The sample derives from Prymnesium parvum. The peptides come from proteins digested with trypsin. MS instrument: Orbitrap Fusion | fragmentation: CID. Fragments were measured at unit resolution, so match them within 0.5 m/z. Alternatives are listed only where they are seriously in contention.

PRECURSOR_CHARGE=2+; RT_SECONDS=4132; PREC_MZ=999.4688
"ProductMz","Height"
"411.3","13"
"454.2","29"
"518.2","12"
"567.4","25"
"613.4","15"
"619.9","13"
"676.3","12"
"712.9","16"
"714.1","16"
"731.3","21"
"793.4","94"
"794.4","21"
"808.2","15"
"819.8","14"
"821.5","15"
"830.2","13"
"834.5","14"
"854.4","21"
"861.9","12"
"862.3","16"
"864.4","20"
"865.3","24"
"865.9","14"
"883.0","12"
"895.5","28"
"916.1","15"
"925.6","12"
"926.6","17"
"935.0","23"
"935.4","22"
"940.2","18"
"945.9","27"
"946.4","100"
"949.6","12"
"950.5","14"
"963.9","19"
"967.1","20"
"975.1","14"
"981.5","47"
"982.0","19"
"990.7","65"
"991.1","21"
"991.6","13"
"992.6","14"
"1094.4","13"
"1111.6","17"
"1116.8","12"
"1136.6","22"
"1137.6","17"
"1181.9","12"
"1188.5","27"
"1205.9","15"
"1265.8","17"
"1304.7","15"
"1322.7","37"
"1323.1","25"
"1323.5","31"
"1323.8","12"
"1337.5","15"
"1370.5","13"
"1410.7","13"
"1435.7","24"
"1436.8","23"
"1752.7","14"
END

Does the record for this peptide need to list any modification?
Affirmative: carbamidomethylation on C3.

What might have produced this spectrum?
- EAC(+57.02)AMLGESNAAPELHAVK - 99%

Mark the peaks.
| m/z | ion |
|---|---|
| 793.4 | y7 |
| 990.7 | precursor-H2O^2+ |
| 1322.7 | y13 |
| 454.2 | y4 |
| 1188.5 | b12-NH3 |
| 567.4 | y5 |
| 1435.7 | y14 |
| 935.0 | y18^2+ |
| 1436.8 | y14 isotope |
| 1136.6 | y11 |
| 935.4 | y9 |
| 794.4 | y7 isotope |
| 864.4 | y8 |
| 1137.6 | y11 isotope |
| 862.3 | b8 |
| 1752.7 | b17 |
| 676.3 | b6 |

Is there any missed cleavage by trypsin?
None.